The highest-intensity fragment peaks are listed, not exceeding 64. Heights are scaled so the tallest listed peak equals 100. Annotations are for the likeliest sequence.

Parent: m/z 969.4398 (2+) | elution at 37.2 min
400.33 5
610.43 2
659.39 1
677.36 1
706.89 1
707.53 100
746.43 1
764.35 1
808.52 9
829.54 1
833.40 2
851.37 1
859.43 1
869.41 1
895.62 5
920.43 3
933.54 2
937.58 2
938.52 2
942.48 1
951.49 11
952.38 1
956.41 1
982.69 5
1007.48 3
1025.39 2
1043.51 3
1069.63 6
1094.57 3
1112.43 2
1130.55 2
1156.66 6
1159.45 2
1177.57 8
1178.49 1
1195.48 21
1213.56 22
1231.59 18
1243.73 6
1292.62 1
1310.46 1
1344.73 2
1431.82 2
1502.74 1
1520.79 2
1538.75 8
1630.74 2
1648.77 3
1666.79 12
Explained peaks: y3 400.33 | y5 610.43 | y6 707.53 | y7 808.52 | y8 895.62 | y9 982.69 | y10 1069.63 | y11 1156.66 | y12 1243.73 | y14 1431.82 | b8 869.41 | b9 956.41 | b10 1043.51 | b11 1130.55 | b12 1231.59 | b15 1538.75 | b16 1666.79 | b6-H2O 677.36 | b7-H2O 764.35 | b8-H2O 851.37 | b9-H2O 938.52 | b10-H2O 1025.39 | b11-H2O 1112.43 | b12-H2O 1213.56 | b15-H2O 1520.79 | b16-H2O 1648.77
Matches:
1) EDFDSTSSSSSTPPLQPR	0.99
Elemental formula: C80H124N22O34 | Monoisotopic mass: 1936.8650 Da | Mass error: +0.0 ppm | Intensity explained: 76% | Bonds covered: 11 of 17 | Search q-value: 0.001 | Protein: Cullin-4B (CUL4B, Q13620) | Taxon: Homo sapiens | Measured neutral mass: 1936.865 Da | Residues the ladder does not order: E1-D4, S5-T6, P14-L15, P17-R18

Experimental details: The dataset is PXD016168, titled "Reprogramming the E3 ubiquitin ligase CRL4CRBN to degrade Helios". organism=Homo sapiens. Experimental condition: run type: fraction series; strain: Jurkat; material: cells; health: T-cell acute lymphoblastic leukemia cell line; time: 4 hours; tmt channels: vehicle (DMSO) x3, ALV1 1 µM, ALV2 1 µM; fraction: 21. The proteins were cleaved with trypsin. Instrument = Orbitrap Fusion Lumos; fragmentation = CID. MS2 resolution: low (0.5 m/z tolerance).